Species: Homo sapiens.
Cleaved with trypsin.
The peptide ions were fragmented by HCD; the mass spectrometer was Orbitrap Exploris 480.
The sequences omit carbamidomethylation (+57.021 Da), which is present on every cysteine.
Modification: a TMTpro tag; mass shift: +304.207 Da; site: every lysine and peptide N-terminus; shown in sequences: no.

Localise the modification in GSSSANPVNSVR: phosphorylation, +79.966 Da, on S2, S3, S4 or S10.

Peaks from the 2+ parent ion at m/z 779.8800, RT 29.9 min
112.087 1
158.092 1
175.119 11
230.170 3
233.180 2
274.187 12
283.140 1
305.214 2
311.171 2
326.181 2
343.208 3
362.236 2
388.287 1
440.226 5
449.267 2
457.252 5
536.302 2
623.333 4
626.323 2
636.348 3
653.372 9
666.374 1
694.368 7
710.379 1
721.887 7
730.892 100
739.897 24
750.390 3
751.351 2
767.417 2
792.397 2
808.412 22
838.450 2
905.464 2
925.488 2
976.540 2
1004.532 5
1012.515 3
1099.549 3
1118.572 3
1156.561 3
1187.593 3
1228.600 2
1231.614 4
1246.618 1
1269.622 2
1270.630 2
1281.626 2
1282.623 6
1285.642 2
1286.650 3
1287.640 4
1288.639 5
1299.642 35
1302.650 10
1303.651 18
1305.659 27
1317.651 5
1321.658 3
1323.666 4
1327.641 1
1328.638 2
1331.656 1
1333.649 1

The peptide is GSSSANPVNS[Phospho]VR; the site is S10. The site that agrees with b5 at 694.368, b6 at 808.412 and b8 at 1004.532 is S10 and not S4. Judged by b5 at 694.368, b6 at 808.412 and b8 at 1004.532, the fit is to S10 and not to S3. Localization to S10 is in line with b5 at 694.368, b6 at 808.412 and b8 at 1004.532; localization to S2 is not.

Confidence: very high
Identified fragments:
  112.087 immonium R-NH3
  158.092 y1-NH3
  175.119 y1
  274.187 y2
  283.140 ANP internal
  305.214 cleaved tag
  311.171 NPV internal
  343.208 y3-H3PO4
  362.236 b1
  449.267 b2
  457.252 y4-H3PO4
  536.302 b3
  623.333 b4
  653.372 y6-H3PO4
  666.374 a5
  694.368 b5
  730.892 p-H3PO4^2
  751.351 y6
  767.417 y7-H3PO4
  808.412 b6
  838.450 y8-H3PO4
  905.464 b7
  925.488 y9-H3PO4
  976.540 a8
  1004.532 b8
  1012.515 y10-H3PO4
  1099.549 y11-H3PO4
  1118.572 b9
  1187.593 b10-H3PO4